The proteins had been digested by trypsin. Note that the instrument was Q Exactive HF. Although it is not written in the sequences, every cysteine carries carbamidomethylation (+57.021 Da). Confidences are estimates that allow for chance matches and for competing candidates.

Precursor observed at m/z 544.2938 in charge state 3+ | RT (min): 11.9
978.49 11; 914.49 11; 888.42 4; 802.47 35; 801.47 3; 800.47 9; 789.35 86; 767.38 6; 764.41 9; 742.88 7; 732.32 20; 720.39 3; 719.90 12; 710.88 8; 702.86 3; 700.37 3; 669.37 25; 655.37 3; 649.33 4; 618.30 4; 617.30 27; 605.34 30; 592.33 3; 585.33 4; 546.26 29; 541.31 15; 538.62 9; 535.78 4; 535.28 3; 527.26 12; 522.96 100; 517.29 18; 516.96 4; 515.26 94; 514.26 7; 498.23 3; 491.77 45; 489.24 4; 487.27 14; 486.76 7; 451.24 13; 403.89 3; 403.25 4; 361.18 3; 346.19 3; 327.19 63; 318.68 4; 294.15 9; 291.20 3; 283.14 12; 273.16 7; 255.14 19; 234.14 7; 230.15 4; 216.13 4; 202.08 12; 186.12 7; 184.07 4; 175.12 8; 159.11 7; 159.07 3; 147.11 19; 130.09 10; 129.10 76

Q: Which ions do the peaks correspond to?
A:
147.11 y1
294.15 y2
649.33 y5
978.49 y8
327.19 b5++
491.77 b8++
541.31 b9++
605.34 b10++
669.37 b11++
742.88 b12++
129.10 y1-H2O
130.09 y1-NH3
230.15 y2-CH4SO
585.33 y5-CH4SO
914.49 y8-CH4SO
318.68 b5-NH3++
522.96 precursor-CH4SO+++
538.62 precursor-NH3+++

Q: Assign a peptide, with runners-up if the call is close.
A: RRKPDTIDVQQM[Oxidation]K
Chance of being right: 99%

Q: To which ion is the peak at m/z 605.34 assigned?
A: m/z 605.34 is b10++: the first 10 residues (RRKPDTIDVQ), charge 2+.